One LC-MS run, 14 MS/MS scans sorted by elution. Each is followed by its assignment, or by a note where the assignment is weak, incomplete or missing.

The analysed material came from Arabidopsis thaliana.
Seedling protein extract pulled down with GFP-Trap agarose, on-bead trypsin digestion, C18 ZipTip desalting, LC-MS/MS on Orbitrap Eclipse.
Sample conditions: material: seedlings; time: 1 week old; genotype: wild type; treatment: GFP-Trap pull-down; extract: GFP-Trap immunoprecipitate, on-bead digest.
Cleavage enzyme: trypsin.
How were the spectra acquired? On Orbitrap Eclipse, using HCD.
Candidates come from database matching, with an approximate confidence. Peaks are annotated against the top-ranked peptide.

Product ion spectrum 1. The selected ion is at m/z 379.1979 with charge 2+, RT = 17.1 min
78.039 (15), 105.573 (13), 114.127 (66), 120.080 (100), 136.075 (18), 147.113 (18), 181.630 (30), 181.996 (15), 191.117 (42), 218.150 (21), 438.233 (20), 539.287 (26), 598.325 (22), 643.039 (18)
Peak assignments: 147.11 is y1 +K, 218.15 is y2 +A, 438.23 is y4 +GY, 539.29 is y5 +T, 191.12 is a2, 120.08 is imm(F), 136.08 is imm(Y)
Likeliest peptide: AFTGYAK
P(correct): 0.85
PTMs: none
Mass error: +0.8 ppm
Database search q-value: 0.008

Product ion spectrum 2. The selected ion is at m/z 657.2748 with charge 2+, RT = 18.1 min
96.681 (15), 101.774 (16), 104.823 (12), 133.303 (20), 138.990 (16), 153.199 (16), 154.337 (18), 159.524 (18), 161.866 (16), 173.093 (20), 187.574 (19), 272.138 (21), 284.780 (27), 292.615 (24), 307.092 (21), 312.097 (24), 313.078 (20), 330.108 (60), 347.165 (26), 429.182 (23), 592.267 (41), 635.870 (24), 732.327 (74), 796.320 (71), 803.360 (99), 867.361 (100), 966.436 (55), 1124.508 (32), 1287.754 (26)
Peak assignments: no assignments
Likeliest peptide: unassigned

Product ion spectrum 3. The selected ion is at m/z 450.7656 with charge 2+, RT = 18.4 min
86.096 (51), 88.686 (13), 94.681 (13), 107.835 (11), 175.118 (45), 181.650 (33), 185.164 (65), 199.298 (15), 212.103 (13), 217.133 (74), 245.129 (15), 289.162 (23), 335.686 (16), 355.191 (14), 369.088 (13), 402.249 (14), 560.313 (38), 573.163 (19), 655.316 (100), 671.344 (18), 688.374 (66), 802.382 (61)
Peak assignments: 175.12 is y1 +R, 289.16 is y2 +N, 402.25 is y3 +L, 560.31 is y5 +SA, 688.37 is y6 +Q, 671.34 is y6-NH3, 335.69 is y6-H2O++, 185.16 is a2, 86.10 is imm(L/I)
Likeliest peptide: LVQSALNR
P(correct): 0.90
PTMs: none
Mass error: -2.5 ppm
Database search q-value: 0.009

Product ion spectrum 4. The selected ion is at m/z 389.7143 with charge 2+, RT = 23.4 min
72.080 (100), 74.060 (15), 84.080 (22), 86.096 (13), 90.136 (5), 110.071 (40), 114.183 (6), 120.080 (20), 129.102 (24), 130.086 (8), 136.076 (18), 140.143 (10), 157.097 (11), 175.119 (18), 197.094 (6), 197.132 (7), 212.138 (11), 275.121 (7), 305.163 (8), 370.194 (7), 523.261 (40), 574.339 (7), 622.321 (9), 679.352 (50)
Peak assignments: 175.12 is y1 +R, 523.26 is y4 +SNF, 679.35 is y6 +GV, 157.10 is b2 +VG, 305.16 is y2-NH3, 129.10 is a2, 72.08 is imm(V), 120.08 is imm(F)
Likeliest peptide: VGVSNFR
P(correct): 0.80

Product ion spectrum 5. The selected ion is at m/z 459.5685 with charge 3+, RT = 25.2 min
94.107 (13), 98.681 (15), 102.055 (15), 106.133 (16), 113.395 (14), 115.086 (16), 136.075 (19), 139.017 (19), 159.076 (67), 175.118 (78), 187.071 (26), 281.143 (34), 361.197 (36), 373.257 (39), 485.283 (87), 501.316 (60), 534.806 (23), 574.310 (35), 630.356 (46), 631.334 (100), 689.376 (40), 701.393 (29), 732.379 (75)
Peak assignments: 175.12 is y1 +R, 373.26 is y3 +VV, 501.32 is y4 +Q, 630.36 is y5 +E, 701.39 is y6 +A, 631.33 is y11++, 159.08 is internal SA, 102.06 is imm(E), 136.08 is imm(Y)
Likeliest peptide: DRGPYSAEQVVR
P(correct): 0.95
PTMs: none
Mass error: -0.5 ppm
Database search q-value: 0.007

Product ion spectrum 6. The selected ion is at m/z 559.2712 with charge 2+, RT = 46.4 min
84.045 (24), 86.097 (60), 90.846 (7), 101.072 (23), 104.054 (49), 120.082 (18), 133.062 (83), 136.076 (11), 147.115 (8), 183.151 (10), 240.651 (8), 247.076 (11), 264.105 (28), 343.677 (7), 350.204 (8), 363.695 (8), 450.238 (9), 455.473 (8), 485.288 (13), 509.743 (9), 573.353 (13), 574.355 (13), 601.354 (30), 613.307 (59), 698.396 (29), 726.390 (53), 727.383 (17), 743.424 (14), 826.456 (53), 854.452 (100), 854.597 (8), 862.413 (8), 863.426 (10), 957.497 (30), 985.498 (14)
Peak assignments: no assignments
Likeliest peptide: none found

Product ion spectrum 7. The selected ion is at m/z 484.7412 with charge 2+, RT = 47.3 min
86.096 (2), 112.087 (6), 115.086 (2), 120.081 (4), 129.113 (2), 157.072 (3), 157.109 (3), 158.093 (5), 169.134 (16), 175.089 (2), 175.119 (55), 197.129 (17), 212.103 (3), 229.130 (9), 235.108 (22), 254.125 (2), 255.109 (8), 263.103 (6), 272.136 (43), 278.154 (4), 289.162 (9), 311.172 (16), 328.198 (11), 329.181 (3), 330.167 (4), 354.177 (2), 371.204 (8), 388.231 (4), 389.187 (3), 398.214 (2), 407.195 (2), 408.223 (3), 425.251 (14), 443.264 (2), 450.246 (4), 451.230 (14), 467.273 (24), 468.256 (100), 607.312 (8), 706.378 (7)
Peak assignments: 278.15 is y2 +MK, 407.20 is y3 +E, 607.31 is y5 +SI, 706.38 is y6 +V, 263.10 is b2 +DF, 389.19 is y3-H2O, 235.11 is a2, 86.10 is imm(L/I), 120.08 is imm(F)
Likeliest peptide: DFVSIEMK
P(correct): 0.65

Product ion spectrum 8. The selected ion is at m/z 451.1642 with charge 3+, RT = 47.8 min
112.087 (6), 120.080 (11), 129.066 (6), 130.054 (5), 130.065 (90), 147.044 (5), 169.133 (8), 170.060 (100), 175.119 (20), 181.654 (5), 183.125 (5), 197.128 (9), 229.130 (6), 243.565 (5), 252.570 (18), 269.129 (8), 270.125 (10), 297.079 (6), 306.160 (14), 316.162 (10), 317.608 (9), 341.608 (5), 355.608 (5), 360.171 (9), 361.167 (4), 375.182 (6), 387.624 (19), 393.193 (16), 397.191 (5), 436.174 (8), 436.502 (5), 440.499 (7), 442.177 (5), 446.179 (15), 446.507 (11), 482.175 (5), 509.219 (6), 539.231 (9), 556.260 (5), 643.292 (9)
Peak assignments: no assignments
Likeliest peptide: unassigned

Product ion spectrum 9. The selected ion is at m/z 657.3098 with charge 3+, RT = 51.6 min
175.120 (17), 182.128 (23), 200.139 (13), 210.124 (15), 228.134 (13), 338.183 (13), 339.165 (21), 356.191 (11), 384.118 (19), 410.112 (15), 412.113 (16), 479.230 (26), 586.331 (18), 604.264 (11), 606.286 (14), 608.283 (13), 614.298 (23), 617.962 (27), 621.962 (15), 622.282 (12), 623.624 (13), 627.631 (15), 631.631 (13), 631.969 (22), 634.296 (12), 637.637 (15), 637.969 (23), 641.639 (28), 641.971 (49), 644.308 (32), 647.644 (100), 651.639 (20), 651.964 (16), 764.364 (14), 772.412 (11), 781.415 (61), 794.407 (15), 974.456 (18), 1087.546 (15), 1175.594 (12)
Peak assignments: no assignments
Likeliest peptide: no peptide assigned

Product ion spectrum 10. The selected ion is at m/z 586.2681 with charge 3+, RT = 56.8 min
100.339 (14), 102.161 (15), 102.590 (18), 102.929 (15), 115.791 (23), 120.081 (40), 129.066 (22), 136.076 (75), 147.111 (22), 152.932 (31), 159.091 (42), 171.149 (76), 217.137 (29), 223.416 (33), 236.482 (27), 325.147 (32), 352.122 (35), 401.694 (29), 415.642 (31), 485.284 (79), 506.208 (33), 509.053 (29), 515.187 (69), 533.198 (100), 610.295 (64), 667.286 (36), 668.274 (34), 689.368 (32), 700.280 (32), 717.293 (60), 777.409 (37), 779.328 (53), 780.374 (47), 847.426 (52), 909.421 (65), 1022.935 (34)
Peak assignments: no assignments
Likeliest peptide: no reliable match

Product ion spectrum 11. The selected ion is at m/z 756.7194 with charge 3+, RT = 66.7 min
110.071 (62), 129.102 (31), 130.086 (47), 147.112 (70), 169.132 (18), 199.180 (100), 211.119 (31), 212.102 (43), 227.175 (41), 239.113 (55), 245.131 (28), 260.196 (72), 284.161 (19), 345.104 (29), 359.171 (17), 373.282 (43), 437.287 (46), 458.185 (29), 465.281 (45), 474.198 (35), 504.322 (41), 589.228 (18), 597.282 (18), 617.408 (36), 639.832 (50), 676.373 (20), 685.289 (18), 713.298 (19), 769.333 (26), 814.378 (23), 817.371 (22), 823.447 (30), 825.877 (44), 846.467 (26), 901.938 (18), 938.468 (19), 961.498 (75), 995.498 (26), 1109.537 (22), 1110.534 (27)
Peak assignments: no assignments
Likeliest peptide: unidentified

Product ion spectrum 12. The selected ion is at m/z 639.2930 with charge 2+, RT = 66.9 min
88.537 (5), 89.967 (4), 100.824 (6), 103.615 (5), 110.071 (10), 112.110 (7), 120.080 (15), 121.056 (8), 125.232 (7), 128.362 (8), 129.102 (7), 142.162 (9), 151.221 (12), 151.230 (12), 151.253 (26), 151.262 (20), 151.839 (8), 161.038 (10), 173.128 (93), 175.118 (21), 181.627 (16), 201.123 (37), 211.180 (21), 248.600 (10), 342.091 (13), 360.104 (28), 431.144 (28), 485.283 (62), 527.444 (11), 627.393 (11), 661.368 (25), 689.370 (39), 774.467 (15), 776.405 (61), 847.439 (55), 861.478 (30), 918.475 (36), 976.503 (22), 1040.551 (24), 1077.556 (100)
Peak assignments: 175.12 is y1 +R, 776.41 is y7, 847.44 is y8 +A, 918.48 is y9 +A, 360.10 is b3 +EDD, 431.14 is b4 +A, 342.09 is b3-H2O
Likeliest peptide: EDDAANVVAM[Oxidation]AR
P(correct): 0.85
PTMs: oxidation on M10
Mass error: -0.2 ppm
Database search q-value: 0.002

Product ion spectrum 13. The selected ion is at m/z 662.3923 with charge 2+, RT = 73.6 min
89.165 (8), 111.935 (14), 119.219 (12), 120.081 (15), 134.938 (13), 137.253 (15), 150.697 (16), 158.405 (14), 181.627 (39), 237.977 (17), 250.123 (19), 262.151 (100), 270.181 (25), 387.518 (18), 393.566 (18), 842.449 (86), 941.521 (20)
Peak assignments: 842.45 is y7, 941.52 is y8 +V, 270.18 is b3 +GVL
Likeliest peptide: GVLLVPVVWGER
P(correct): 0.85
PTMs: none
Mass error: -0.8 ppm
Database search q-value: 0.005

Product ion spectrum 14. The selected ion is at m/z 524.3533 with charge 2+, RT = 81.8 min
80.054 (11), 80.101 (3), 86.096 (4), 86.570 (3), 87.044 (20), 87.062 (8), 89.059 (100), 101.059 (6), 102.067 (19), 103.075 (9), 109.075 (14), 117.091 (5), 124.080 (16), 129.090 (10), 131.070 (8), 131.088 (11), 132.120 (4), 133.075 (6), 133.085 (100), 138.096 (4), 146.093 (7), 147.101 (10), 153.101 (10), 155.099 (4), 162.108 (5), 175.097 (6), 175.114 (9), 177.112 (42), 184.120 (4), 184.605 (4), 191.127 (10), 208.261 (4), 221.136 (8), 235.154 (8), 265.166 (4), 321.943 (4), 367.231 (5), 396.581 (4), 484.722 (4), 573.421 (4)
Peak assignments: no assignments
Likeliest peptide: unidentified